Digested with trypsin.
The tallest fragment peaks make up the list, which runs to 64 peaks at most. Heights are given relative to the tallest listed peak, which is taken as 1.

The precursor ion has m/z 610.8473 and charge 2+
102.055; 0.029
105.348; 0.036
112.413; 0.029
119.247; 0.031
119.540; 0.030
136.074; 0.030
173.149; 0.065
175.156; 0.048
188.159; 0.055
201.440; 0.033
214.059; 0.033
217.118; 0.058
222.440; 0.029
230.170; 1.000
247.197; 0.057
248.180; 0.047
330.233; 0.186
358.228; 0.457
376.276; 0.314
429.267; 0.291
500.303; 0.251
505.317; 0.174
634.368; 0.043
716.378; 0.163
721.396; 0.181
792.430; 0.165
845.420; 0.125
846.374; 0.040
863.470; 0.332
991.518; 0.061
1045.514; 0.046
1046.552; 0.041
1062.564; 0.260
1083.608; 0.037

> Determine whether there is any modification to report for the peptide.
Yes, record a TMT 6/10/11-plex tag on the N-terminus and a TMT 6/10/11-plex tag on K7.

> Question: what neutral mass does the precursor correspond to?
The m/z less the proton mass (1.00728), all multiplied by 2, is 1219.680 Da.

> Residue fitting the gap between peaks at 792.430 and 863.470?
The spacing of 71.040 matches alanine (A), whose residue mass is 71.037.

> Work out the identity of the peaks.
y1 +K[TMT6plex]: 376.276
y2 +E: 505.317
y3 +E: 634.368
y4 +S: 721.396
y5 +A: 792.430
y6 +A: 863.470
b1 +[TMT6plex]-Q: 358.228
b2 +A: 429.267
b3 +A: 500.303
b5 +SE: 716.378
b6 +E: 845.420
a1: 330.233
Imm-E: 102.055
intact tag: 230.170

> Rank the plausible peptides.
[TMT6plex]-QAASEEK[TMT6plex]
Confidence: confident, 99%

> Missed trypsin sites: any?
Missed sites: 0.

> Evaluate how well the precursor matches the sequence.
Theory gives m/z 610.8480; the error is then -1.1 ppm.

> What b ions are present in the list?
b1, b2, b3, b5 and b6.

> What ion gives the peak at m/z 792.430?
The peak at m/z 792.430 belongs to y5, i.e. the last 5 residues (ASEEK), charge 1+.